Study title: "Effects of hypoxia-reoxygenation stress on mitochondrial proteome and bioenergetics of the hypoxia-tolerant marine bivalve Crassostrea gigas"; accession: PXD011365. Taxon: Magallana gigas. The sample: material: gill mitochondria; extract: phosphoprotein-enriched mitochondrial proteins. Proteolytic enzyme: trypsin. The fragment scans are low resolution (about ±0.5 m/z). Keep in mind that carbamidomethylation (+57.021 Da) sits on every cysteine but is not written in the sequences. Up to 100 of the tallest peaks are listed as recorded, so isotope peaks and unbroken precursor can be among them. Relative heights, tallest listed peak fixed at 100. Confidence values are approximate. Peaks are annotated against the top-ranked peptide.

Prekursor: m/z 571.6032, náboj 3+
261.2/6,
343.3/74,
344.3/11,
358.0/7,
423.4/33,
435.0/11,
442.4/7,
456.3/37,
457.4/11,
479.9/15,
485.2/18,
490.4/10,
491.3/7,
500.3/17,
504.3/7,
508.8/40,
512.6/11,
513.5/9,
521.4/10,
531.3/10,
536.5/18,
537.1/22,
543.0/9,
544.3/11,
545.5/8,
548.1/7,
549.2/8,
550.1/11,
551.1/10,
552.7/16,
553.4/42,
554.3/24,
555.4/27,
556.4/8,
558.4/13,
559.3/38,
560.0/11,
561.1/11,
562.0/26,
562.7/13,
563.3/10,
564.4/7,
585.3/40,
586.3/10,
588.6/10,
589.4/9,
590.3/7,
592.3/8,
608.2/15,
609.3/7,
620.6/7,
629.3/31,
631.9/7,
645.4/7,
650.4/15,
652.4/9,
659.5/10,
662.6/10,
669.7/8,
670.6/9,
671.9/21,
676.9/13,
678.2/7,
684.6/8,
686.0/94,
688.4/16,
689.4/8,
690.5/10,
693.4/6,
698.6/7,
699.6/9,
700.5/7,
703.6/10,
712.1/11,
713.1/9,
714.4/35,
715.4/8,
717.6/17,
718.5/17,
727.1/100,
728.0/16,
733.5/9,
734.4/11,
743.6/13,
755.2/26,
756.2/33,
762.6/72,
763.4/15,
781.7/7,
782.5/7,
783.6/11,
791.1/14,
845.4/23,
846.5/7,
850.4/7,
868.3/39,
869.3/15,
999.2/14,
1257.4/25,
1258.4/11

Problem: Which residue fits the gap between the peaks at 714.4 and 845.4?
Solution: The gap comes to 131.0. The residue that fits is methionine (M), residue mass 131.0.

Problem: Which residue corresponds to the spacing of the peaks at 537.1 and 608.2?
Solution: The separation is 71.1, consistent with alanine (A) at residue mass 71.0.

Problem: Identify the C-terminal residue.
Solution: R = arginine.

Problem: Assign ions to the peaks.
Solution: 343.3 y3 +PAR, 456.3 y4 +I, 585.3 y5 +E, 714.4 y6 +E, 845.4 y7 +M, 423.4 y7(2+), 479.9 y8(2+) +I, 553.4 y9(2+) +F, 670.6 y11(2+) +YA, 727.1 y13(2+) +GG, 756.2 y14(2+) +G, 537.1 b6, 608.2 b7 +A, 755.2 b8 +F, 868.3 b9 +I, 435.0 b9(2+), 500.3 b10(2+) +M, 1257.4 b12 +EE, 629.3 b12(2+), 686.0 b13(2+) +I, 734.4 b14(2+) +P, 850.4 b9-H2O, 676.9 b13-H2O(2+), 457.4 y4 iso1, 586.3 y5 iso1, 609.3 b7 iso1, 715.4 y6 iso1, 846.5 y7 iso1, 869.3 b9 iso1, 1258.4 b12 iso1

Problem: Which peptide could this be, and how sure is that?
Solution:
* DSGGGYAFIMEEIPAR (0.99)

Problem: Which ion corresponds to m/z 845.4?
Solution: The signal at m/z 845.4 is annotated y7: the last 7 residues (MEEIPAR), charge 1+.

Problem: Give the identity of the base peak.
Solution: The m/z 727.1 peak is y13(2+), meaning the last 13 residues (GGYAFIMEEIPAR), charge 2+.

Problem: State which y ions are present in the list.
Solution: y3, y4, y5, y6, y7, y8, y9, y11, y13 and y14.

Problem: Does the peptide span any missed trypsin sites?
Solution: Zero.